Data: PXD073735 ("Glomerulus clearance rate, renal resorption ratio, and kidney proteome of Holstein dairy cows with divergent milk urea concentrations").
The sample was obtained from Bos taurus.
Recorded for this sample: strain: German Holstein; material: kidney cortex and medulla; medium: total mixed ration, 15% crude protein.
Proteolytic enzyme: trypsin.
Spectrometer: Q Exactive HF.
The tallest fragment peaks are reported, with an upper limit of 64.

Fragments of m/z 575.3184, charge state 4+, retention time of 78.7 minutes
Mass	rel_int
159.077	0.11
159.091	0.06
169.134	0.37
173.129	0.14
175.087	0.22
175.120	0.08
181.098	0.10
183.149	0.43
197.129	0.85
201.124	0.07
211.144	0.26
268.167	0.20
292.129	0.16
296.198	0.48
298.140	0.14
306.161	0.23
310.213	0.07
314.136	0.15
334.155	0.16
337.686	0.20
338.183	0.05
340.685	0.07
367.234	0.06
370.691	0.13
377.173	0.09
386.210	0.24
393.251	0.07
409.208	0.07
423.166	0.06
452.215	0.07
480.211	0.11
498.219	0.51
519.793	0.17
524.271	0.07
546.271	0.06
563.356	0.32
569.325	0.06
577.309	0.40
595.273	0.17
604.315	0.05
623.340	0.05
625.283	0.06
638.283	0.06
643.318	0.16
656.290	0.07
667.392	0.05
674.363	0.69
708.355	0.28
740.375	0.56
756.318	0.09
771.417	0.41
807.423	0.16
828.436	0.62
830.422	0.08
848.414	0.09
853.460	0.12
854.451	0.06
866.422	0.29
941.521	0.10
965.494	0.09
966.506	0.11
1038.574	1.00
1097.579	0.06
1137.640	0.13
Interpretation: ASPSPTDPIVPVVPIGPPPTGFR [0.99]
Modified residues: none; Chemical formula: C107H168N26O30; Precursor error: +1.1 ppm; Explained intensity: 55%; Bonds covered: 12 of 22; Taxon: Bos taurus
Fragment ions: 175.120 [y1] | 577.309 [y5] | 674.363 [y6] | 337.686 [y6++] | 771.417 [y7] | 386.210 [y7++] | 828.436 [y8] | 941.521 [y9] | 1038.574 [y10] | 519.793 [y10++] | 1137.640 [y11] | 569.325 [y11++] | 667.392 [y13++] | 159.077 [b2] | 656.290 [b7] | 866.422 [b9] | 965.494 [b10] | 638.283 [b7-H2O] | 848.414 [b9-H2O] | 268.167 [int(PIG)] | 296.198 [int(VPV)] | 310.213 [int(PIV)] | 314.136 [int(PTD)] | 367.234 [int(VPIG)] | 393.251 [int(PVVP)] | 498.219 [int(PSPTD)] | 524.271 [int(PTDPI)] | 563.356 [int(PVVPIG)] | 595.273 [int(PSPTDP)] | 623.340 [int(PTDPIV)]
Likely interfering peptide: FWYQMILPPHFDK/3 at m/z 574.62, with 334.155 [b2] | 409.208 [y3] | 546.271 [y4] | 643.318 [y5] | 740.375 [y6] | 756.318 [b5] | 853.460 [y7] | 1097.579 [y9]